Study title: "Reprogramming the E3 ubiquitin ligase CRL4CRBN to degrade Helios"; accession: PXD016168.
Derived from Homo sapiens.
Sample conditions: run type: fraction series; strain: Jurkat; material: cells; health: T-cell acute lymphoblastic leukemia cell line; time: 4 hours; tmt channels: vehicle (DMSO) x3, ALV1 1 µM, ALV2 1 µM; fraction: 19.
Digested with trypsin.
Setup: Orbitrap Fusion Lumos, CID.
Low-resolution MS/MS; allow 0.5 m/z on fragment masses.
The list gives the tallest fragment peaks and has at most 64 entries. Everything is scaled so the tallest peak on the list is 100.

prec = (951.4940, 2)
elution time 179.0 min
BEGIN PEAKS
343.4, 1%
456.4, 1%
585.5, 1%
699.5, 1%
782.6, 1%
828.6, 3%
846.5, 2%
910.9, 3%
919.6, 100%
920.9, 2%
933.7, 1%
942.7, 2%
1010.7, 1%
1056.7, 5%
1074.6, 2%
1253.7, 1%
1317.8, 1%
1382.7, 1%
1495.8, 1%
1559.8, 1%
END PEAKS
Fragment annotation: 343.4 b1 +[+229.1629]-L; 585.5 b3 +LE; 699.5 b4 +N; 846.5 b5 +M[+15.9949]; 1074.6 b7 +PM
Sequence: [+229.1629]-LLENM[+15.9949]PMPWEQIR (fairly confident, 90%)
Molecular formula: C82[13C]4H137N20[15N]O23S2
Theoretical neutral mass: 1900.9742 Da
Precursor error: -0.4 ppm
Matched intensity: 6%
Backbone bonds with an ion: 5 of 12
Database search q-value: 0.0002
From protein: Pre-mRNA-processing-splicing factor 8 (PRPF8, Q6P2Q9)
Protein positions: 102-114
Species: Homo sapiens
Neutral mass: 1900.973 Da
Order not fixed by the main ion series: L2-E3, P6-M7, P8-R13